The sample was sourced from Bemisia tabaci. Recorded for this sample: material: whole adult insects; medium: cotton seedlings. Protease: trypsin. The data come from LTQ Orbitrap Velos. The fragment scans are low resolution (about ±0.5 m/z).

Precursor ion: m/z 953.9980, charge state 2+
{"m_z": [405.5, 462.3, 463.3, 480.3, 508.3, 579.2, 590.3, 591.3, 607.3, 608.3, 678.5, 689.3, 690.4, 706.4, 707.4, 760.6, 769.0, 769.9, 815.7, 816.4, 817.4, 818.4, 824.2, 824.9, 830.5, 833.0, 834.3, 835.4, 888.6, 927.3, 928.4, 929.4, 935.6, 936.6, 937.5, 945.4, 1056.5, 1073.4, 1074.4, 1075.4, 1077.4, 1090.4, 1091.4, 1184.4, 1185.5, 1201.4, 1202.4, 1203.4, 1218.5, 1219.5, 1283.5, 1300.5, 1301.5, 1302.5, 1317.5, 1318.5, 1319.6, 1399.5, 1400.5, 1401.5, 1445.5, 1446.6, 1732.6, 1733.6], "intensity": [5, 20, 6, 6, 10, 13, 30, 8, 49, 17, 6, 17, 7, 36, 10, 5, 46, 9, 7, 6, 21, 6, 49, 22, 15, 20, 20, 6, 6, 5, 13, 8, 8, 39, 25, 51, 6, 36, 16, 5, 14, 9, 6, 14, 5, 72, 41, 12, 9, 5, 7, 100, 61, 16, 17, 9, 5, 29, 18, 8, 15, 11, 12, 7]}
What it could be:
  IEQHVVQQQQVQGMVR [high, 99%]
Modifications: none
Molecular formula: C80H135N27O25S
Calculated mass: 1905.9843 Da
Precursor error: -1.5 ppm
From protein: non-specific serine/threonine protein kinase (BEMITA_LOCUS3582, A0A9P0G4C6)
Residues: 47-62
Protein's organism: Bemisia tabaci
Observed mass: 1905.981 Da
Order taken from the database: I1-E2, G13-V15
Fragment assignments: 1300.5 -> y11+ | 1201.4 -> y10+ | 1301.5 -> y11+ iso1 | 945.4 -> y8+ | 607.3 -> b5+ | 769.0 -> y13++ | 1202.4 -> y10+ iso1 | 1073.4 -> y9+ | 706.4 -> b6+ | 590.3 -> y5+ | 1399.5 -> y12+ | 817.4 -> y7+ or b7-NH3+ | 462.3 -> y4+ | 834.3 -> b7+ | 833.0 -> y14++ | 1400.5 -> y12+ iso1 | 608.3 -> b5+ iso1 | 1317.5 -> b11+ | 689.3 -> y6+ or b6-NH3+ | 1074.4 -> y9+ iso1 | 1445.5 -> b12+ | 1184.4 -> y10-NH3+ | 928.4 -> y8-NH3+ | 579.2 -> a5+ | 1732.6 -> b15+ | 1446.6 -> b12+ iso1 | 508.3 -> b4+ | 707.4 -> b6+ iso1 | 1090.4 -> b9+ | 1318.5 -> b11+ iso1 | 1218.5 -> b10+ | 929.4 -> y8-NH3+ iso1 | 591.3 -> y5+ iso1 | 1283.5 -> y11-NH3+ | 1733.6 -> b15+ iso1 | 888.6 -> y15-H2O++ | 1091.4 -> b9+ iso1 | 480.3 -> a4+ | 1056.5 -> y9-NH3+ | 835.4 -> b7+ iso1 | 816.4 -> b7-H2O+ | 463.3 -> y4+ iso1 | 678.5 -> a6+ | 1185.5 -> y10-NH3+ iso1 | 1219.5 -> b10+ iso1